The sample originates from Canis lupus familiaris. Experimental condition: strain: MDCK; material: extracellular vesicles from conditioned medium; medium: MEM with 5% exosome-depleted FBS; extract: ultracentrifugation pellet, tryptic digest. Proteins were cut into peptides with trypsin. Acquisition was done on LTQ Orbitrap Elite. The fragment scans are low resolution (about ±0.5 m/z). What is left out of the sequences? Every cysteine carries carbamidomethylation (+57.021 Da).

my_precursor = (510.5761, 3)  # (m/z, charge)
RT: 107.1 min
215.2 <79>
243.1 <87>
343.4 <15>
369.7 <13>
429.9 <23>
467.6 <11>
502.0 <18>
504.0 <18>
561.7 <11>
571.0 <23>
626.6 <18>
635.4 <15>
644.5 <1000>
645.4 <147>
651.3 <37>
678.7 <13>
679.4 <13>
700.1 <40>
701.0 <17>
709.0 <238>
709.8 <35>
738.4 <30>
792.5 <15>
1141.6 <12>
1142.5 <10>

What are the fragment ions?
y5 at 651.3; y6 +S at 738.4; y9 2+ +ECL at 571.0; y10 2+ +F at 644.5; y10 3+ at 429.9; y11 2+ +E at 709.0; b2 +IE at 243.1; b6 at 792.5; y11-H2O 2+ at 700.1; a2 at 215.2

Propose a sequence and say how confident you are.
#1 IEFECLSGFYHK (prob. 99%)